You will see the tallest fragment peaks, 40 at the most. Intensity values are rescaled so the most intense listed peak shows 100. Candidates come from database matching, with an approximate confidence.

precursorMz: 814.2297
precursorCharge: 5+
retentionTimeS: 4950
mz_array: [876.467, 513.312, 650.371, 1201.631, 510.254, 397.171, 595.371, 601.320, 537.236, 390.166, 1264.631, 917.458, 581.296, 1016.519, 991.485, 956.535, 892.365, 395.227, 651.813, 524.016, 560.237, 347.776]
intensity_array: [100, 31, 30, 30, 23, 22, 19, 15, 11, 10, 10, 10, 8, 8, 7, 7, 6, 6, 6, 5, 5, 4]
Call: TAAVLC[+57.0215]ERSMDMIVSILAVLKSGSAYVPIDPEHPIQR, 0.60
Fragment assignments: y7 (876.467) | y4 (513.312) | y5 (650.371) | y10 (1201.631) | y10 2+ (601.320) | y8 (991.485)

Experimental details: Conditions of this sample: organism: Bacillus sp. The proteins had been digested by trypsin.